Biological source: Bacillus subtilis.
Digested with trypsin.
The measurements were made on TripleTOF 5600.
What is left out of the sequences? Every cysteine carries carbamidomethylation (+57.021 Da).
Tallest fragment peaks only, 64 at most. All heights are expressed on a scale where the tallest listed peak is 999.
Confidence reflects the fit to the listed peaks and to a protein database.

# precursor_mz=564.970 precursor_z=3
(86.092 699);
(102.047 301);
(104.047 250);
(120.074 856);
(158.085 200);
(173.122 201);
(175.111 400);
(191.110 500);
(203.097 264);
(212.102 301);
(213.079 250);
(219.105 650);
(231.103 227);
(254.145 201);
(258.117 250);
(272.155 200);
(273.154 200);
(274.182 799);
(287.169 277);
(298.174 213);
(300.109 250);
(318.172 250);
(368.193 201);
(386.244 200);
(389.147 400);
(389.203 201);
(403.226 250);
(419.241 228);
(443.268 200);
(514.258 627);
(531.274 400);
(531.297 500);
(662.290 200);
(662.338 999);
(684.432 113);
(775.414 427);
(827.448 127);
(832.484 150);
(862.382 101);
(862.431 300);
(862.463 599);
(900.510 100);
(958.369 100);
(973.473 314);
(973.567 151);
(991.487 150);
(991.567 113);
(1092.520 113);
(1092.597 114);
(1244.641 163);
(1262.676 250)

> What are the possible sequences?
* FAVLGLTESLMQEVR (99%)

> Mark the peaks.
y(2) = 274.18; MQE internal = 389.15; y(3) = 403.23; y(4)-NH3 = 514.26; y(4) = 531.30; y(5) = 662.34; y(6) = 775.41; y(7) = 862.43; y(8)-H2O = 973.47; y(8) = 991.49; y(9) = 1092.52; y(11)-H2O = 1244.64